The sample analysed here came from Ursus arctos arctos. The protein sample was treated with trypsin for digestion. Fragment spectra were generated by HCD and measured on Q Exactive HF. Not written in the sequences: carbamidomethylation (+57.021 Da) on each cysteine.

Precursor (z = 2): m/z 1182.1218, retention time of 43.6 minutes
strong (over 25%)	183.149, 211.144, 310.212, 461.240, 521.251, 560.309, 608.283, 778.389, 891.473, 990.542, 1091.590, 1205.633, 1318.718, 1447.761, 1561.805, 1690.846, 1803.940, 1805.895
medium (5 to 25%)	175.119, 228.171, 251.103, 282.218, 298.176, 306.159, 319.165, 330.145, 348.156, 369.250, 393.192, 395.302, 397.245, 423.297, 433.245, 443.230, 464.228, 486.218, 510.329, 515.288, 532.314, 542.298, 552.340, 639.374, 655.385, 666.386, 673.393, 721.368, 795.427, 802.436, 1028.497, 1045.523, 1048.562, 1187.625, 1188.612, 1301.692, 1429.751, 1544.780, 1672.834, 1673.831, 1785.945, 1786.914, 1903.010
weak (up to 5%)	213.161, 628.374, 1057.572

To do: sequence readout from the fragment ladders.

The precursor m/z of 1182.1218 at charge 2+ translates to a neutral mass of 2362.229 Da.

From a start of water plus a proton (19.018), the y ions read from the C-terminal end:
y1 175.119: +156.101 = R
y2 306.159: +131.040 = M
y3 393.192: +87.033 = S
y4 464.228: +71.036 = A
y5 521.251: +57.023 = G
y6 608.283: +87.032 = S
y7 721.368: +113.085 = L/I
y8 778.389: +57.021 = G
y9 891.473: +113.084 = L/I
y10 990.542: +99.069 = V
y11 1091.590: +101.048 = T
y12 1205.633: +114.043 = N
y13 1318.718: +113.085 = L/I
y14 1447.761: +129.043 = E
y15 1561.805: +114.044 = N
y16 1690.846: +129.041 = E
y17 1803.940: +113.094 = L/I
y18 1903.010: +99.070 = V
Last y ion to whole peptide (MH+): 460.23 = unidentified residues

For the b series, read from the N-terminus and start from a proton (1.007):
b2 251.103: +250.096 = possibly S + Y (order not shown)
b3 348.156: +97.053 = P
b4 461.240: +113.084 = L/I
b5 560.309: +99.069 = V
b6 673.393: +113.084 = L/I
b7 802.436: +129.043 = E
b9 1045.523: +243.087 = possibly D + Q, or E + N, or G + W (order not shown)

From these steps alone: <gap 250.096>PLVLENELNTVLGLSGASMR. L is written for L/I.

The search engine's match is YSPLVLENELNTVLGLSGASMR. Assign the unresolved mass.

- YS: calculated 250.095, observed 250.096
The whole peptide comes to 2362.220 Da, against 2362.229 measured.

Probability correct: 99%
Peak annotations: 175.119 is y1; 183.149 is internal PL-CO; 211.144 is internal PL; 213.161 is internal LV; 251.103 is b2; 298.176 is internal SPL; 306.159 is y2; 310.212 is internal PLV; 330.145 is b3-H2O; 348.156 is b3; 393.192 is y3; 397.245 is internal SPLV; 423.297 is internal PLVL; 433.245 is a4; 443.230 is b4-H2O; 461.240 is b4; 464.228 is y4; 486.218 is internal LENE; 521.251 is y5; 532.314 is a5; 542.298 is b5-H2O; 552.340 is internal PLVLE; 560.309 is b5; 608.283 is y6; 655.385 is b6-H2O; 666.386 is internal PLVLEN; 673.393 is b6; 721.368 is y7; 778.389 is y8; 802.436 is b7; 891.473 is y9; 990.542 is y10; 1028.497 is b9-NH3; 1045.523 is b9; 1048.562 is y20-NH3 2+; 1091.590 is y11; 1187.625 is y12-H2O; 1188.612 is y12-NH3; 1205.633 is y12; 1301.692 is y13-NH3; 1318.718 is y13; 1429.751 is y14-H2O; 1447.761 is y14; 1544.780 is y15-NH3; 1561.805 is y15; 1672.834 is y16-H2O; 1673.831 is y16-NH3; 1690.846 is y16; 1786.914 is y17-NH3; 1803.940 is y17; 1903.010 is y18